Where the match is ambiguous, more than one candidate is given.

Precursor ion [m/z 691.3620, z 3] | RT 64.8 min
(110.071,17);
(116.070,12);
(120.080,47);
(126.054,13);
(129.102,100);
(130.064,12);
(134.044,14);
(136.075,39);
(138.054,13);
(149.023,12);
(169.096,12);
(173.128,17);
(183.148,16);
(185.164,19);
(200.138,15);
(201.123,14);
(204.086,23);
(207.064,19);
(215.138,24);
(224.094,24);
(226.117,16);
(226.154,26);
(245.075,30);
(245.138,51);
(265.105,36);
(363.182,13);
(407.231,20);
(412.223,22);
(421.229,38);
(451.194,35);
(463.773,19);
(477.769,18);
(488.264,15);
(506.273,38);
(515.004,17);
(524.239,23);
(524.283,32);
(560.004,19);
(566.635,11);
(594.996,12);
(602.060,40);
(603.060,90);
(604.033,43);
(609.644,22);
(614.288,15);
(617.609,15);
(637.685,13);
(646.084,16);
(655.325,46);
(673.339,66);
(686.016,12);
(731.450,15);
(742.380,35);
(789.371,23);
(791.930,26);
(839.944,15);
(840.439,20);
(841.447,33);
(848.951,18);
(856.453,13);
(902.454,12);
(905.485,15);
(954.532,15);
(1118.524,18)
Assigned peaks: 134.04 (y1); 245.08 (y2-H2O); 363.18 (b6-NH3++); 412.22 (b7-H2O++); 421.23 (b7++); 477.77 (b8++); 614.29 (b5); 742.38 (b6); 789.37 (y7); 791.93 (b14++); 839.94 (b15-H2O++); 840.44 (b15-NH3++); 841.45 (b7); 848.95 (b15++); 902.45 (y8); 905.49 (b16++); 954.53 (b8); 1118.52 (y10)
Putative peptide: DDRLNKVISELNGKNIED
Posterior probability: 99%
Runners-up: none found
Modified residues: none; Formula: C86H146N26O33; Calculated mass: 2071.0546 Da; Matched intensity: 24%; Backbone bonds with an ion: 10 of 17; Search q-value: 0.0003; Protein: Large ribosomal subunit protein P2 (RPLP2, P05387); Species: Homo sapiens; Precursor neutral mass: 2071.064 Da; Order not shown by the fragments: D1-N5, S9-E10, N12-K14

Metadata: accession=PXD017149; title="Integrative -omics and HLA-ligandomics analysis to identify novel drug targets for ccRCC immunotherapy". Organism of origin: Homo sapiens. Conditions of this sample: material: tumor tissue; clinical group: clear cell renal cell carcinoma; extract: HLA class II peptides (Tü39 and L243 immunoprecipitation). No enzymatic digestion preceded the measurement of these peptides. These are HCD spectra acquired on LTQ Orbitrap.